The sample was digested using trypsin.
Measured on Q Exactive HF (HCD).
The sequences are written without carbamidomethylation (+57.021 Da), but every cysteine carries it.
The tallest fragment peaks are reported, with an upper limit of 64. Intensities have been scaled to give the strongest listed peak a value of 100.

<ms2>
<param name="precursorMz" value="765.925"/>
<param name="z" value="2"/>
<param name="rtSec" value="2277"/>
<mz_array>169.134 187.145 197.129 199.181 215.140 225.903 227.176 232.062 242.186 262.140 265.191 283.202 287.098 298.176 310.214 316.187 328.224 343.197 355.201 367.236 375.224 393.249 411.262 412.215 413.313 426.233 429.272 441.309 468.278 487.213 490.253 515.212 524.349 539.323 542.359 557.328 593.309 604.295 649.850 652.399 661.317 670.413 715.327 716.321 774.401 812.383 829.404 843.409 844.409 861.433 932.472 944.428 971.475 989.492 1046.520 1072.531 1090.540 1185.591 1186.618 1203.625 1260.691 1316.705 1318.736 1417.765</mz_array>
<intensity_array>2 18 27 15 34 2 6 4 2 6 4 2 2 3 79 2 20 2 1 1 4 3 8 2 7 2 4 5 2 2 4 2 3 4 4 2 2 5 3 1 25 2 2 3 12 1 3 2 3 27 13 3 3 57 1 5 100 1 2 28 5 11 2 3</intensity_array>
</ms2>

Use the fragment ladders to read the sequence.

With m/z 765.925 and charge 2+, the precursor has a neutral mass of 1529.835 Da.

Reading the y ions from the C-terminus, with water plus a proton (19.018) as the start:
y2 262.140: +243.122 = tentatively D + K, or R + S, order unknown
y3 375.224: +113.084 = L/I
y4 490.253: +115.029 = D
y5 604.295: +114.042 = N
y6 661.317: +57.022 = G
y7 774.401: +113.084 = L/I
y8 861.433: +87.032 = S
y9 932.472: +71.039 = A
y10 989.492: +57.020 = G
y11 1090.540: +101.048 = T
y12 1203.625: +113.085 = L/I
y13 1316.705: +113.080 = L/I
y14 1417.765: +101.060 = T
The whole peptide (MH+) lies 113.08 above the last y ion, matching L/I

b series, N-terminal residue first, counted from a proton (1.007):
b2 215.140: +214.133 = tentatively L/I + T, order unknown
b3 328.224: +113.084 = L/I
b4 441.309: +113.085 = L/I
b5 542.359: +101.050 = T
b(n) 670.413: +128.054 = tentatively Q, or A + G, order unknown

That gives LTLLTGASLGNDL[243.122 Da]; these steps do not settle the rest. L = Leu or Ile.

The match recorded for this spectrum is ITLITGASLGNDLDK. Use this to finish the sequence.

243.122 = DK (calculated 243.122)
The whole peptide comes to 1529.830 Da, against 1529.835 measured.

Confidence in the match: high
What each peak is: 187.145 [a2], 197.129 [b2-H2O], 199.181 [int(LI-CO)], 215.140 [b2], 227.176 [int(LI)], 262.140 [y2], 287.098 [int(GND)], 310.214 [b3-H2O], 328.224 [b3], 343.197 [int(ITGA)], 375.224 [y3], 413.313 [a4], 429.272 [int(TLIT)], 441.309 [b4], 490.253 [y4], 524.349 [b5-H2O], 542.359 [b5], 593.309 [y12-H2O^2], 604.295 [y5], 649.850 [y13-H2O^2], 652.399 [b7-H2O], 661.317 [y6], 670.413 [b7], 774.401 [y7], 844.409 [y8-NH3], 861.433 [y8], 932.472 [y9], 971.475 [y10-H2O], 989.492 [y10], 1072.531 [y11-H2O], 1090.540 [y11], 1203.625 [y12], 1316.705 [y13], 1417.765 [y14]